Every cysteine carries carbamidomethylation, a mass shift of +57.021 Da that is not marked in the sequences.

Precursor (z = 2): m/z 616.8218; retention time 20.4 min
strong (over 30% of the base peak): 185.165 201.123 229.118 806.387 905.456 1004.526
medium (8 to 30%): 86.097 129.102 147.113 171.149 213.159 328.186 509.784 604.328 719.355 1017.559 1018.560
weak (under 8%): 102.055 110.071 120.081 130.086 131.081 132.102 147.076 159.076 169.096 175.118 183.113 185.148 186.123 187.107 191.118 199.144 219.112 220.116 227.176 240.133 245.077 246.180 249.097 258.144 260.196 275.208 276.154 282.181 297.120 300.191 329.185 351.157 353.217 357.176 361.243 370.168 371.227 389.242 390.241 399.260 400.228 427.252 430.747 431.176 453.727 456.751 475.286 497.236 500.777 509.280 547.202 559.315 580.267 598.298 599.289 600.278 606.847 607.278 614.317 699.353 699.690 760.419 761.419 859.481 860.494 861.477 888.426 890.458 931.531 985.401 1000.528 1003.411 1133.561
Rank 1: VEVVSDENTLK [0.99]
Modifications: none | Precursor error: -0.4 ppm | Share of listed intensity explained: 67% | Backbone bonds with an ion: 10 of 10 | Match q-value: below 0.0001 | Organism: Nezara viridula | Neutral mass: 1231.629 Da | Order not fixed by the main ion series: none
Assignments:
b2: 229.118
y7: 806.387
a2: 201.123
y9: 1004.526
y8: 905.456
Imm-L/I: 86.097
b3: 328.186
y1-H2O: 129.102
internal VV-CO: 171.149
y6: 719.355
y5: 604.328
y1: 147.113
internal VV: 199.144
Imm-E: 102.055
a3: 300.191
y4: 475.286
y2: 260.196
y1-NH3: 130.086
internal VS: 187.107
y10: 1133.561
y3: 361.243
a4: 399.260
y8-NH3: 888.426
internal VS-H2O: 169.096
internal VSDE: 431.176
b4: 427.252
internal DE: 245.077
Likely interfering peptide: LVSAVNEIEKK (2+), giving b2 213.159, y2 275.208, b4 371.227, y6 760.419, y7 859.481, y9 1017.559

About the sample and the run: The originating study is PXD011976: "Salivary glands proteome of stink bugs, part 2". The sample originates from Nezara viridula. The sample: material: salivary glands; sex and stage: mature female; extract: soluble protein extract, trypsin digest. Proteins were proteolysed with trypsin. Data were collected on Q Exactive Plus.